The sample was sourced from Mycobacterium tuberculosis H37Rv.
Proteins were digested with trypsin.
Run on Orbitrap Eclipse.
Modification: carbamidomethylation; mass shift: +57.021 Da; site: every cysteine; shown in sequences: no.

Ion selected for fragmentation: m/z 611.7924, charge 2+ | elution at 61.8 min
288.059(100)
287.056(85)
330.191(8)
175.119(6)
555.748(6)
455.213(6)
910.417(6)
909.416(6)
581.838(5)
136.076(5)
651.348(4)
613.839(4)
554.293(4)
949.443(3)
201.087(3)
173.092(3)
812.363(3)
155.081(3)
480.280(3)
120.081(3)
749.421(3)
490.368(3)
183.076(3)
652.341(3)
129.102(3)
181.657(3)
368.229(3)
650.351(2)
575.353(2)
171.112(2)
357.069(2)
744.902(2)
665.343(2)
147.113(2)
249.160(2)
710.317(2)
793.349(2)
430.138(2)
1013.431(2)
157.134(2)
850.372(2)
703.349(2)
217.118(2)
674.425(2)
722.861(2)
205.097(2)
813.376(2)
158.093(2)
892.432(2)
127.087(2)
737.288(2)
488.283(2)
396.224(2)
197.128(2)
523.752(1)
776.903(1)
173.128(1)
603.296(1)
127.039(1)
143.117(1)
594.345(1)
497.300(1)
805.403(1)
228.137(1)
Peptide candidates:
- EALPCGDYGLK, 90%
Modifications: only the fixed ones | Calculated mass: 1221.5700 Da | Mass error: +0.2 ppm | Matched intensity: 13% | Protein: ERCC4 domain-containing protein (Rv2529, P95024) | Residues: 297-307 | Measured neutral mass: 1221.570 Da | Residues the ladder does not order: E1-A2, G6-D7, Y8-L10
Peaks accounted for: 129.102: y1-H2O | 136.076: immonium Y | 147.113: y1 | 173.092: a2 | 183.076: b2-H2O | 201.087: b2 | 455.213: y8^2+ | 480.280: y4 | 652.341: y6 | 812.363: y7 | 909.416: y8 | 910.417: y8 isotope